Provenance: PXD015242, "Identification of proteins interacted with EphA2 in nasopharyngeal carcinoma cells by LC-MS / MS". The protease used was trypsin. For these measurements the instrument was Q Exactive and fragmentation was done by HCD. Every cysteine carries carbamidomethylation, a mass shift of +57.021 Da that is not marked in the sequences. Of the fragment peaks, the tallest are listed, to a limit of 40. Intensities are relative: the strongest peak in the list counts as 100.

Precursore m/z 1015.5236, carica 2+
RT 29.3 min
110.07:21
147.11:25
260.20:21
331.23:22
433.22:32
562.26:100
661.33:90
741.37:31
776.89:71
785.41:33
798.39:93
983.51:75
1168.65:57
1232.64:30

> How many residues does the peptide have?
Its length is 19 residues.

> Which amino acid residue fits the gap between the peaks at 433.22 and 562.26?
For a gap of 129.04, the match is glutamate (E), with residue mass 129.04.

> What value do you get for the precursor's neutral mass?
It is 2029.033 Da, since (m/z − 1.00728) × 2 gives that value.

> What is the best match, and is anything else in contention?
(pyro)-QALHEVHPISSGLEAM(ox)ALK
P(correct): 99%
Other possibilities: none

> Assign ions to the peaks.
147.11 (y1), 260.20 (y2), 331.23 (y3), 1232.64 (y12), 433.22 (b4), 562.26 (b5), 661.33 (b6), 798.39 (b7), 741.37 (b14²⁺), 776.89 (b15²⁺), 1168.65 (y12-CH4SO), 110.07 (immonium H)

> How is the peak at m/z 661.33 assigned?
The identity of the m/z 661.33 peak is b6: the first 6 residues (QALHEV), charge 1+.

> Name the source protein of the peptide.
E3 ubiquitin-protein ligase CBL (CBL, P22681), residues 207 to 225.